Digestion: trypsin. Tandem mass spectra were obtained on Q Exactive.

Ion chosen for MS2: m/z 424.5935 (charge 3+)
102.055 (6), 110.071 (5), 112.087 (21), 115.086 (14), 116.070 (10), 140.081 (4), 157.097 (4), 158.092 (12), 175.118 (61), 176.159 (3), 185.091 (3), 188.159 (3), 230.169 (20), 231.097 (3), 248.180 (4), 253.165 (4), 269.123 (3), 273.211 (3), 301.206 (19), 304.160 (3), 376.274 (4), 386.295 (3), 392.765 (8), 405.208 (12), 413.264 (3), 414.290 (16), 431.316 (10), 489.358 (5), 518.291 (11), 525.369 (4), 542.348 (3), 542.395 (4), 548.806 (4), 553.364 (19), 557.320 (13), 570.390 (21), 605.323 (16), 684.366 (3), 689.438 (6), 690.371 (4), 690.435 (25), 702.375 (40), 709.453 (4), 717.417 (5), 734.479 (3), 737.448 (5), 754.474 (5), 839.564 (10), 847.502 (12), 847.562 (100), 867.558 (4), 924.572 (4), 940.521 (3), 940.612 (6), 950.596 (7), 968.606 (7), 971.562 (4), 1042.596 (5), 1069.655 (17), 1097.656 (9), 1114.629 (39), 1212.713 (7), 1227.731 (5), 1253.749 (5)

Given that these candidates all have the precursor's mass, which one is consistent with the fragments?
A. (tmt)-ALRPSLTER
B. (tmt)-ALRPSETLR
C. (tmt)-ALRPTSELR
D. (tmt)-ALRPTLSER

A; (tmt)-ALRPSLTER. How many b and y ions match? 14 for A, 10 for B, 8 for C and 10 for D.

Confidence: firm, 99%
Peak labels: 102.055: imm E; 112.087: imm R-NH3; 157.097: int(PS-CO); 158.092: y1-NH3; 175.118: y1; 185.091: int(PS); 230.169: cleaved tag; 231.097: int(TE); 273.211: a1; 301.206: b1; 304.160: y2; 386.295: a2; 405.208: y3; 414.290: b2; 518.291: y4; 542.395: a3; 553.364: b3-NH3; 570.390: b3; 605.323: y5; 684.366: y6-H2O; 702.375: y6; 737.448: b5-NH3; 754.474: b5; 839.564: a6; 867.558: b6; 940.612: a7; 950.596: b7-H2O; 968.606: b7; 971.562: y8; 1069.655: a8; 1097.656: b8